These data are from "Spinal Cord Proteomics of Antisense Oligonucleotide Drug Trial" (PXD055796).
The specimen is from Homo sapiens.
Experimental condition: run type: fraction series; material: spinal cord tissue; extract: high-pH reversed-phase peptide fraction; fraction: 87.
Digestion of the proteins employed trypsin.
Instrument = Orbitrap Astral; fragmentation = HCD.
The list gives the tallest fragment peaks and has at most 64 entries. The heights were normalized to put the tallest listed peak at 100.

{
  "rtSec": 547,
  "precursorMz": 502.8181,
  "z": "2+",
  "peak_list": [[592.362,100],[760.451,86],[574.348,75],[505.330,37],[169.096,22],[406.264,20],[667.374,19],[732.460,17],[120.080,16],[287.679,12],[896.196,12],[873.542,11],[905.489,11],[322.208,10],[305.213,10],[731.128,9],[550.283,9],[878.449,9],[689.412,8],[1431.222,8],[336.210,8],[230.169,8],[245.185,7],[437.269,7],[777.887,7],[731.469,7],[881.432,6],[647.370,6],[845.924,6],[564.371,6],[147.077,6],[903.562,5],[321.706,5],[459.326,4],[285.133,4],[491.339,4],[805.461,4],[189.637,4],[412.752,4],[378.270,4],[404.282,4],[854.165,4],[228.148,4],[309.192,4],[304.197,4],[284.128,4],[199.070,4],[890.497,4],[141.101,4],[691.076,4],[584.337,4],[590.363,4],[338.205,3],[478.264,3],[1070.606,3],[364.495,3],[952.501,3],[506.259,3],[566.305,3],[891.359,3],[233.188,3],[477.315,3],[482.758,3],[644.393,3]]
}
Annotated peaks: 245.185 (y(2)); 406.264 (b(1)); 505.330 (b(2)); 592.362 (b(3)); 689.412 (b(4)); 760.451 (b(5)); 873.542 (b(6)); 574.348 (b(3)-H2O); 378.270 (a(1)); 564.371 (a(3)); 732.460 (a(5)); 141.101 (int. PA-CO); 169.096 (int. PA); 305.213 (tag ion)
Plausible peptides:
1. (tmtpro)-TVSPALI | 0.95
Elemental formula: C40[13C]7H82N8[15N]2O13
Mass error: -2.2 ppm
Intensity explained: 58%
Bond coverage: 6 of 6
Protein match: Cullin-associated NEDD8-dissociated protein 1 (CAND1, Q86VP6)
Species: Homo sapiens
Observed mass: 1003.622 Da
Order not fixed by the main ion series: none